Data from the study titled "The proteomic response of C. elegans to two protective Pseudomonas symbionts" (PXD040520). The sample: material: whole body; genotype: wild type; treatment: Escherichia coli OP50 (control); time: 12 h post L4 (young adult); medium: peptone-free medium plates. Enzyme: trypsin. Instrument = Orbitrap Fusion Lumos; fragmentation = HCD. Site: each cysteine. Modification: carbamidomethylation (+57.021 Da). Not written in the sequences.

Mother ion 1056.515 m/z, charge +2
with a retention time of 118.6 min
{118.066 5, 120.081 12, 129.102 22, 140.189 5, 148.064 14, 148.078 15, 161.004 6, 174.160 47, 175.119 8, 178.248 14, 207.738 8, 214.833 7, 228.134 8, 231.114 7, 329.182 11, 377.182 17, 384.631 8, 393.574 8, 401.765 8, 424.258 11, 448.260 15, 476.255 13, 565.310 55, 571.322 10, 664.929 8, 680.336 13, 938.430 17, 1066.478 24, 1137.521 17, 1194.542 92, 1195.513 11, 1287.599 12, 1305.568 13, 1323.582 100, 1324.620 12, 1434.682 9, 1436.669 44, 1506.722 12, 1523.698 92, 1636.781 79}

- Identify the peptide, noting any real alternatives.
  FTAGVLSIEGAQEEDAGVYR, high, 99%

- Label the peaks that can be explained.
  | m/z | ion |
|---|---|
| 120.081 | immonium F |
| 175.119 | y1 |
| 228.134 | AGV internal |
| 231.114 | b2-H2O |
| 329.182 | TAGV internal |
| 377.182 | b4 |
| 476.255 | b5 |
| 565.310 | y5 |
| 571.322 | b6-H2O |
| 680.336 | y6 |
| 938.430 | y8 |
| 1066.478 | y9 |
| 1137.521 | y10 |
| 1194.542 | y11 |
| 1305.568 | y12-H2O |
| 1323.582 | y12 |
| 1436.669 | y13 |
| 1523.698 | y14 |
| 1636.781 | y15 |

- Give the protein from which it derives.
  Ig-like domain-containing protein (zig-11, Q9BPN5), residues 199 to 218.

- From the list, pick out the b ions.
  b4 and b5.

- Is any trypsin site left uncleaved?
  No.